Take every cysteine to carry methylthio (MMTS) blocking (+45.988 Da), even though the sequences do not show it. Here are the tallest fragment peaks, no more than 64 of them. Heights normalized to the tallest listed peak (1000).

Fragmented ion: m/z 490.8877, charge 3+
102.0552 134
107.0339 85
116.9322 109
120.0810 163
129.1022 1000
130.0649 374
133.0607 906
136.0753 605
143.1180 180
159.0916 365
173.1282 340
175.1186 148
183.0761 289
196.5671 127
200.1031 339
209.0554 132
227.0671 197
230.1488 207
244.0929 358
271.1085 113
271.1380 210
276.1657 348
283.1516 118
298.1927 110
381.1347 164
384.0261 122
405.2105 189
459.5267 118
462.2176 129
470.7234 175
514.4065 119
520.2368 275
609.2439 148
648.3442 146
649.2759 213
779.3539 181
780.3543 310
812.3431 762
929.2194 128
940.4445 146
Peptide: DQWTKYEDETR, probability 99%
Chemical formula: C63H91N17O24
Monoisotopic mass: 1469.6423 Da
Precursor error: -0.7 ppm
Bonds covered: 8 of 10
Protein: Cytochrome b-c1 complex subunit 7 (LOC103521458, A0A1S3DMZ0)
Organism: Diaphorina citri
Peak identities:
* 175.1186 = y1+
* 276.1657 = y2+
* 405.2105 = y3+
* 520.2368 = y4+
* 649.2759 = y5+
* 812.3431 = y6+
* 940.4445 = y7+
* 470.7234 = y7++
* 244.0929 = b2+
* 227.0671 = b2-NH3+
* 102.0552 = immonium E
* 136.0753 = immonium Y
* 159.0916 = immonium W

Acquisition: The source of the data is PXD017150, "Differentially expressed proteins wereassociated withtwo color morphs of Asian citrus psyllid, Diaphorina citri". Source species: Diaphorina citri. Protease for the digest: trypsin. For these measurements the instrument was Q Exactive.